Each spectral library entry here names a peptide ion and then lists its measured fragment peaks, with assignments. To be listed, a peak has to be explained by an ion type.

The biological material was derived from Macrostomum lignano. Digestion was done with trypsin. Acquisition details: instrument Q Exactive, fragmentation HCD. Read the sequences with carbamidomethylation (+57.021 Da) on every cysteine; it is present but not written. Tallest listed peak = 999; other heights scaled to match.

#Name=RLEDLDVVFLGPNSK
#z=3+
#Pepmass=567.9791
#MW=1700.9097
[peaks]
120.081 <933> F immonium
127.087 <52> b2-NH3++
129.102 <63> y1-H2O+
143.118 <176> internal LG-CO
147.113 <37> y1+
155.082 <51> internal GP
171.113 <102> internal LG
212.103 <57> internal PN
234.145 <122> y2+
356.155 <43> internal GPNS
445.241 <184> y4+
502.262 <653> y5+
514.263 <139> b4+
615.346 <353> y6+
742.373 <999> b6+
762.414 <212> y7+
841.444 <412> b7+
912.516 <53> a8+
940.510 <284> b8+
Reliability: 0.99

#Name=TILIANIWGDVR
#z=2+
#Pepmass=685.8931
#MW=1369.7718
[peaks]
159.091 <99> W immonium
175.119 <274> y1+
187.144 <999> a2+
199.180 <191> internal IL-CO
215.139 <906> b2+
227.175 <159> internal IL
274.187 <603> y2+
328.223 <337> b3+
632.319 <181> y5+
859.442 <213> y7+
930.478 <433> y8+
1043.562 <278> y9+
1156.646 <256> y10+
Reliability: 0.99

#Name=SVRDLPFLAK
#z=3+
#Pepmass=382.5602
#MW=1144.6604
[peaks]
120.081 <156> F immonium
129.102 <414> y1-H2O+
130.086 <300> y1-NH3+
147.113 <464> y1+
159.113 <275> a2+
218.150 <514> y2+
229.621 <225> b4++
288.181 <253> y5++
331.234 <334> y3+
358.211 <196> internal LPF
458.236 <999> b4+
478.303 <306> y4+
543.325 <301> a5+
571.320 <510> b5+
575.356 <180> y5+
Reliability: 0.99

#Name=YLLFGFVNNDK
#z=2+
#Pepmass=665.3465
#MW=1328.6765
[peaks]
120.081 <387> F immonium
129.103 <67> y1-H2O+
136.076 <900> Y immonium
147.113 <56> y1+
205.097 <47> internal FG
233.165 <142> internal LF-CO
249.160 <999> a2+
261.160 <54> internal LF
262.140 <47> y2+
277.155 <748> b2+
318.182 <41> internal LFG
352.166 <75> internal FGF
359.156 <53> y3-NH3+
376.183 <115> y3+
390.239 <68> b3+
473.199 <106> y4-NH3+
490.226 <228> y4+
589.296 <120> y5+
736.364 <86> y6+
793.386 <300> y7+
923.425 <39> y8-NH3+
940.454 <251> y8+
1053.538 <163> y9+
Reliability: 0.99

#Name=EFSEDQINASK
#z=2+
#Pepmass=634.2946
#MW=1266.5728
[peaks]
101.072 <117> Q immonium
102.056 <246> a1+
120.081 <780> F immonium
129.103 <768> y1-H2O+
130.087 <157> y1-NH3+
147.113 <240> y1+
186.088 <82> internal NA
189.087 <202> internal SE-CO
199.072 <186> internal SE-H2O
200.139 <86> internal IN-CO
216.135 <88> y2-H2O+
217.082 <356> internal SE
228.135 <88> internal IN
234.145 <307> y2+
244.093 <127> internal DQ
249.124 <999> a2+
259.108 <230> b2-H2O+
277.119 <128> b2+
305.182 <230> y3+
332.109 <163> internal SED
346.140 <204> b3-H2O+
402.199 <111> y4-NH3+
419.225 <559> y4+
460.167 <116> internal SEDQ
532.310 <270> y5+
643.341 <171> y6-NH3+
660.368 <142> y6+
775.395 <405> y7+
904.438 <164> y8+
991.475 <431> y9+
Reliability: 0.99

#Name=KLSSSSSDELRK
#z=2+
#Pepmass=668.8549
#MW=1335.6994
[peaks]
101.108 <73> a1+
129.102 <999> y1-H2O+
242.186 <120> b2+
416.297 <77> y3+
545.341 <85> y4+
548.268 <58> y10++
604.808 <212> y11++
834.429 <65> y7+
921.461 <64> y8+
1008.496 <117> y9+
1077.516 <70> y10-H2O+
1095.526 <475> y10+
1208.609 <181> y11+
Reliability: 0.99